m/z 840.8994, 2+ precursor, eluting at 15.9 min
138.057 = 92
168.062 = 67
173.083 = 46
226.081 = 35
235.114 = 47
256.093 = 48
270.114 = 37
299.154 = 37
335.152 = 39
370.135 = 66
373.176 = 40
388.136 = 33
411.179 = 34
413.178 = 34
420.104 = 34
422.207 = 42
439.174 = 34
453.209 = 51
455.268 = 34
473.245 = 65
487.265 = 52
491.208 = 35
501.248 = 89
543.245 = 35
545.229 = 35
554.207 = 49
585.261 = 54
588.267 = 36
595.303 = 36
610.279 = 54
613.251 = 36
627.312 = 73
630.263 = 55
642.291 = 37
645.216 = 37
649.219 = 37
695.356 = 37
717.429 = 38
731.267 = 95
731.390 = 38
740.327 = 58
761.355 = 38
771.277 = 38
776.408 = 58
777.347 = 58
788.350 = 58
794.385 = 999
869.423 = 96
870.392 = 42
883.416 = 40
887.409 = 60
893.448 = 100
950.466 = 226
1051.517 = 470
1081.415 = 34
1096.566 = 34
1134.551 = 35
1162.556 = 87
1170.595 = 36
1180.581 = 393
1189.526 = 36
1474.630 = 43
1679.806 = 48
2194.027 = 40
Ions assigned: 610.279 y6+; 794.385 y8+ +PS; 893.448 y9+ +V; 950.466 y10+ +G; 1051.517 y11+ +T; 1180.581 y12+ +E; 388.136 b4+; 501.248 b5+ +L; 630.263 b6+ +E; 788.350 b8+ +TG; 887.409 b9+ +V; 777.347 y8-NH3+; 1162.556 y12-H2O+; 695.356 y14-H2O++; 256.093 b3-H2O+; 370.135 b4-H2O+; 613.251 b6-NH3+; 869.423 b9-H2O+; 870.392 b9-NH3+
Top candidate: DASNLETGVPSRFSGSG [strong]
Explained intensity: 60%; Backbone bonds with an ion: 7 of 16; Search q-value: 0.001; Protein match: Immunoglobulin kappa variable 1-33 (IGKV1-33, P01594); Organism: Homo sapiens; Neutral mass: 1679.784 Da

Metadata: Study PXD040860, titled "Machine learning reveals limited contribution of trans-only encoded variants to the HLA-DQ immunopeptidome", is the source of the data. Sample source (organism): Homo sapiens. Experimental condition: run type: fraction series; strain: IHW09093; material: HLA-homozygous B lymphoblastoid cells; medium: RPMI with 15% fetal bovine serum and sodium pyruvate; extract: HLA-DQ-bound peptides (SPVL3 antibody affinity eluate); fraction: RP-HPLC fraction 19. A protease was not used on the sample before the peptides were measured. Instrument: TripleTOF 5600.